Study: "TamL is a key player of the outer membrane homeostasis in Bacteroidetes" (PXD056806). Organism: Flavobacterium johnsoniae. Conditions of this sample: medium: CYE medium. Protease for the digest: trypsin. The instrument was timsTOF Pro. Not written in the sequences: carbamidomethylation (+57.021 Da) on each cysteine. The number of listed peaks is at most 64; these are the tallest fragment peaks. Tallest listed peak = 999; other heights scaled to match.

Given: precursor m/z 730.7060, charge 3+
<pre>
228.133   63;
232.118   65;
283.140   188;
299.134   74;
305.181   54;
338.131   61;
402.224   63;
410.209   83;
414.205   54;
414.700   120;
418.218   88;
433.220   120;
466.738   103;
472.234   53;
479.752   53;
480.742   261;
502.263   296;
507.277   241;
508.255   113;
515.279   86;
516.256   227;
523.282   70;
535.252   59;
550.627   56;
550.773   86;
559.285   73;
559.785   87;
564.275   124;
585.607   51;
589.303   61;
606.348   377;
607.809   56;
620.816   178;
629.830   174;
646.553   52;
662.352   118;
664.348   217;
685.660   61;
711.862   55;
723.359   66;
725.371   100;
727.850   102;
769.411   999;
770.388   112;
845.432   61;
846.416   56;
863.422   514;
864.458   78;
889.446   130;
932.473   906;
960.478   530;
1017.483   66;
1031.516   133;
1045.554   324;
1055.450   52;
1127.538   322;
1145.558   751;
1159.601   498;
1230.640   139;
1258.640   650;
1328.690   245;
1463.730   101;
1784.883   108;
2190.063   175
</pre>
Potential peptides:
  GKITDFSNPANIYYVTTASK | 99%
Mods: none
Formula: C99H152N24O32
Calculated mass: 2189.1004 Da
Mass error: -2.0 ppm
Explained intensity: 74%
Taxon: Flavobacterium johnsoniae
Order taken from the database: G1-D5, S7-N8, A18-K20
Matched peaks: {"y7": 769.411, "y8": 932.473, "b11": 1145.558, "b12": 1258.640, "b9": 960.478, "b8": 863.422, "y10": 1159.601, "y6": 606.348, "y9": 1045.554, "b11-H2O": 1127.538, "b9 2+": 480.742, "y5": 507.277, "b10 2+": 516.256, "y12 2+": 664.348, "NPA internal": 283.140, "b12-H2O 2+": 620.816, "b12 2+": 629.830, "y11": 1230.640, "b10": 1031.516, "b11-H2O 2+": 564.275, "b6": 662.352, "b16": 1784.883, "y8 2+": 466.738, "b5": 515.279, "SNP internal": 299.134, "PANIY internal": 559.285, "y9 2+": 523.282, "NI internal": 228.133, "y3": 305.181, "b9-NH3 2+": 472.234}